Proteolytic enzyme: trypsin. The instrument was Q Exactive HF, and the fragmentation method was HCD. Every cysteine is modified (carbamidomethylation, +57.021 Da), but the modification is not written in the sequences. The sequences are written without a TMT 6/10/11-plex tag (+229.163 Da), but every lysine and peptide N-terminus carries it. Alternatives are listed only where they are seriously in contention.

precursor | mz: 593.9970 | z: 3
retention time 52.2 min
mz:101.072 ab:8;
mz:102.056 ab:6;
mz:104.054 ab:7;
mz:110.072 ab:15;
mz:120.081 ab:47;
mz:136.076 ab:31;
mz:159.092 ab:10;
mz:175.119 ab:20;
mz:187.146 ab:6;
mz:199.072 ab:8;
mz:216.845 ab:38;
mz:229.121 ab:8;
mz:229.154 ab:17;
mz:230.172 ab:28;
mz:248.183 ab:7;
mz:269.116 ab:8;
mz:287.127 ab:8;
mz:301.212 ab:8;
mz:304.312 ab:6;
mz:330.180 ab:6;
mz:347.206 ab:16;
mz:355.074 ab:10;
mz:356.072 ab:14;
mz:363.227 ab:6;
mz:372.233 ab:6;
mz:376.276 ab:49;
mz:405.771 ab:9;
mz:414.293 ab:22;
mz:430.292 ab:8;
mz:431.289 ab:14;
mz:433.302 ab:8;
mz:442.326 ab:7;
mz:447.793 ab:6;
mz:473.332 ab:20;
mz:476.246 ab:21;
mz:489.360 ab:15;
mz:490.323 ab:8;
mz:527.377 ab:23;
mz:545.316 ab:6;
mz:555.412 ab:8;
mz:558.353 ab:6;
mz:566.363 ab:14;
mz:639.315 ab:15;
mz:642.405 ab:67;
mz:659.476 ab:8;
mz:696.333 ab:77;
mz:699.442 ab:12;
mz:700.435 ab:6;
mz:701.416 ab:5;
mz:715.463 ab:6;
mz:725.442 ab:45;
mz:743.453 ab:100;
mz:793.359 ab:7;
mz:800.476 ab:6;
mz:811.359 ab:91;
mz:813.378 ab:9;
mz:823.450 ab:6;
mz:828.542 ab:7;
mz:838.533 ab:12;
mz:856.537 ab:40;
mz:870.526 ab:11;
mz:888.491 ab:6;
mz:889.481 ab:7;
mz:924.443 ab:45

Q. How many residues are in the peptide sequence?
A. 14 residues.

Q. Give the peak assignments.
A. y(1) +R 175.12, y(3) +TA 347.21, y(4) +E 476.25, y(5) +Y 639.32, y(6) +G 696.33, y(7) +D 811.36, y(8) +L 924.44, b(1) +A 301.21, b(2) +L 414.29, b(3) +I 527.38, b(4) +D 642.41, b(5) +T 743.45, b(6) +L 856.54, y(3)-NH3 330.18, y(7)-H2O 793.36, b(5)-H2O 725.44, b(6)-H2O 838.53, a(6) 828.54, ID internal 229.12, immonium E 102.06, immonium Y 136.08, cleaved tag 230.17

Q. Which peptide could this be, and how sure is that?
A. ALIDTLLDGYETAR - 0.99